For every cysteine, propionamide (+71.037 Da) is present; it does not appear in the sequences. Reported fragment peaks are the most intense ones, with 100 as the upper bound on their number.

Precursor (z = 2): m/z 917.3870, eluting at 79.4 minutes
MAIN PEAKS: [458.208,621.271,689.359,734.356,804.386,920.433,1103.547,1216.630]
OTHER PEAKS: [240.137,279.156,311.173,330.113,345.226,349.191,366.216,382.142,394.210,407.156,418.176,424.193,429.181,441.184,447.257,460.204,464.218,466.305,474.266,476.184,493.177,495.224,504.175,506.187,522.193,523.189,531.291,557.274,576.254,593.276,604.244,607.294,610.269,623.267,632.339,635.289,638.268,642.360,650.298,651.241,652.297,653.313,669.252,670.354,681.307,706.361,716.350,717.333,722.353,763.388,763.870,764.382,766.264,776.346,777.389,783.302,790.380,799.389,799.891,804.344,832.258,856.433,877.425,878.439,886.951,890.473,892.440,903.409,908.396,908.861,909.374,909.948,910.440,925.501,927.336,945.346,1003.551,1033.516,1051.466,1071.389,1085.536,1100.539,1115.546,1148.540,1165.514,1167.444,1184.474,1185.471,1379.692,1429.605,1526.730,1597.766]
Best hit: AGYDDFNCNIWDAMK (confidence 0.90)
Elemental formula: C80H112N20O26S2 | Calculated monoisotopic mass: 1832.7498 Da | Matched intensity: 7% | Bond coverage: 9 of 14 | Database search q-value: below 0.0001 | Protein: Guanine nucleotide-binding protein G(I)/G(S)/G(T) subunit beta-2 (GNB2, P62879) | Location: 287-301 | Species: Homo sapiens
Annotation: 349.191 y3 +AMK, 464.218 y4 +D, 650.298 y5 +W, 763.388 y6 +I, 877.425 y7 +N, 1051.466 y8 +C, 1165.514 y9 +N, 407.156 b4, 522.193 b5 +D, 669.252 b6 +F, 783.302 b7 +N, 1071.389 b9 +CN, 1184.474 b10 +I, 504.175 b5-H2O, 651.241 b6-H2O, 766.264 b7-NH3, 1167.444 b10-NH3, 908.861 precursor-NH3²⁺, 1185.471 b10 iso1

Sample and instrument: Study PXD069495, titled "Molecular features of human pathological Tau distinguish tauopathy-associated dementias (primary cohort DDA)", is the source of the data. organism=Homo sapiens. Proteins were cut into peptides with trypsin. What were the spectra measured on? timsTOF Pro.